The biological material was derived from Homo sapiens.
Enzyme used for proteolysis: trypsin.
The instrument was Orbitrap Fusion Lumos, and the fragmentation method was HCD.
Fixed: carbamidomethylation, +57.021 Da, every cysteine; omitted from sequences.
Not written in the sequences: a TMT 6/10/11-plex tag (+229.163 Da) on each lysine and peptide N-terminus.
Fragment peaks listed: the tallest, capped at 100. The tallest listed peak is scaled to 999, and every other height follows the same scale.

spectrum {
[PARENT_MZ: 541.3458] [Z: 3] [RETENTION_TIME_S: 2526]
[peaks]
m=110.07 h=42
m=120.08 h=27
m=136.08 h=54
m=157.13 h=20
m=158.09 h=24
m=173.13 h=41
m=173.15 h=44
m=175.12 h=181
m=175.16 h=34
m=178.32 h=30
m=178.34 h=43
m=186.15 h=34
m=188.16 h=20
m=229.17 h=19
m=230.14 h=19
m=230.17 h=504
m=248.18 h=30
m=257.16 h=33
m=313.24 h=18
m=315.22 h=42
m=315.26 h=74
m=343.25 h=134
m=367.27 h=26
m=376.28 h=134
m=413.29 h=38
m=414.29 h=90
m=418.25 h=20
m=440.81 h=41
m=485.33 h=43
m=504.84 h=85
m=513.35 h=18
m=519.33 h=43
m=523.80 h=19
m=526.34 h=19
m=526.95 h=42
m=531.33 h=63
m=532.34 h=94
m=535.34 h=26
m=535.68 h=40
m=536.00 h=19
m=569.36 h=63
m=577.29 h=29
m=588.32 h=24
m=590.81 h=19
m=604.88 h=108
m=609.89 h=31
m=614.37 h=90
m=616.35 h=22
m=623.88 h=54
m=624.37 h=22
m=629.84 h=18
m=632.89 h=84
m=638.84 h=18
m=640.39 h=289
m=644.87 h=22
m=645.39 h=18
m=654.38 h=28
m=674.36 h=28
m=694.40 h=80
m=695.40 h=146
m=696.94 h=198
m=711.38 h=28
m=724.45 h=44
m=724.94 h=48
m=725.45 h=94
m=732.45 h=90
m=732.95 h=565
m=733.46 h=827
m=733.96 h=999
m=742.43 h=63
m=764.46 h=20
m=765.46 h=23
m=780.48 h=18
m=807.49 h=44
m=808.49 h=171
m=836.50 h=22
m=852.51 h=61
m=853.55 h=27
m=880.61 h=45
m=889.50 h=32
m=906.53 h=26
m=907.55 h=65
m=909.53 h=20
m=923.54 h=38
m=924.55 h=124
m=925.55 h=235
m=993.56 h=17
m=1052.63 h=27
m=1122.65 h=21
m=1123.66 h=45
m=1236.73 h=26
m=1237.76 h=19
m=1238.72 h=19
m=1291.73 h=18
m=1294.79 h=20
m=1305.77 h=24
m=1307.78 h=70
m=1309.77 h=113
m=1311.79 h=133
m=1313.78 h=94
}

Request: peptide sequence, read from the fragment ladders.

The precursor ion (m/z 541.3458, charge 3+) has a neutral mass of 1621.016 Da.

b series, N-terminal end first, starting from the mass of a proton (1.007):
b1 343.25: +342.24 = L/I with the terminal +229.16
b2 414.29: +71.04 = A
b3 485.33: +71.04 = A
b4 614.37: +129.04 = E
b5 742.43: +128.06 = Q
b6 889.50: +147.07 = F
From the last b ion up to MH+ less water: 714.51 = a mass that would fit K(+229.16) + K(+229.16)

From these steps alone: LAAEQF[714.51]. L stands for leucine or isoleucine, which have the same mass.

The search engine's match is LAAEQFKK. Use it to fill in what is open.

714.51: K(tmt)K(tmt), 714.516 by calculation
Its calculated mass is 1621.017 Da, and the precursor gives 1621.016.

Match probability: 99%
Peak labels: 120.08 (F immonium), 230.17 (tag ion), 315.26 (a(1)), 343.25 (b(1)), 367.27 (y(2)(2+)), 376.28 (y(1)), 414.29 (b(2)), 440.81 (y(3)(2+)), 485.33 (b(3)), 504.84 (y(4)(2+)), 535.34 (parent-H2O(3+)), 535.68 (parent-NH3(3+)), 569.36 (y(5)(2+)), 604.88 (y(6)(2+)), 614.37 (b(4)), 623.88 (b(7)(2+)), 640.39 (y(7)(2+)), 742.43 (b(5)), 880.61 (y(3)), 889.50 (b(6))